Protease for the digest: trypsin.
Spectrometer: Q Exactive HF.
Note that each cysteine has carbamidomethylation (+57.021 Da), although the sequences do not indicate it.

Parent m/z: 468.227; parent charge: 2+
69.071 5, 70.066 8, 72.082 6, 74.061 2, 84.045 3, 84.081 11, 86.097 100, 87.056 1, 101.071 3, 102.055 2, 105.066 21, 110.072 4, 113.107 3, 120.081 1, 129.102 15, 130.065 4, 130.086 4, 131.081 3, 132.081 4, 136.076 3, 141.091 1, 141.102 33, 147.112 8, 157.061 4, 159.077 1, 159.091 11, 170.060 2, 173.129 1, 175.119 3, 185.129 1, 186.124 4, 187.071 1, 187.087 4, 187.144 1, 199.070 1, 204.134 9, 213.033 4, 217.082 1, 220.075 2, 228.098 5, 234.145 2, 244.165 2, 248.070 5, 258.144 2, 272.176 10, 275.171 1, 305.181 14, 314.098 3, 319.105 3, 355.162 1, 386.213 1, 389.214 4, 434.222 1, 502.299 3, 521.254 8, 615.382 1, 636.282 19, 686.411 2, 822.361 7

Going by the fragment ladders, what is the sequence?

Precursor at m/z 468.227 and 2+, hence neutral mass 934.439 Da.

With water plus a proton (19.018) as the starting point, the y ladder from the C-terminus reads:
y1 147.112: +128.094 = K
y2 204.134: +57.022 = G
y3 305.181: +101.047 = T
y4 434.222: +129.041 = E
y5 521.254: +87.032 = S
y6 636.282: +115.028 = D
y7 822.361: +186.079 = W
Spacing between the final y ion and MH+: 113.09 = L/I

Match = IWDSETGK, mass (calc.) = 934.440 Da. The masses do not tell L from I, so that choice is not read from the ladders.

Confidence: confident, 99%
Peak annotations:
m/z 147.112: y1
m/z 204.134: y2
m/z 305.181: y3
m/z 434.222: y4
m/z 521.254: y5
m/z 636.282: y6
m/z 822.361: y7
m/z 129.102: y1-H2O
m/z 130.086: y1-NH3
m/z 186.124: y2-H2O
m/z 272.176: a2
m/z 131.081: internal-TG-CO
m/z 159.077: internal-TG
m/z 199.070: internal-SE-H2O
m/z 217.082: internal-SE
m/z 74.061: T immonium
m/z 84.045: E-H2O immonium
m/z 84.081: K-NH3 immonium
m/z 86.097: L/I immonium
m/z 102.055: E immonium
m/z 159.091: W immonium
Likely interfering peptide: SCALINQK (2+, m/z 467.25): b2 248.070, y2 275.171, b3 319.105, y3 389.214, y4 502.299, y5 615.382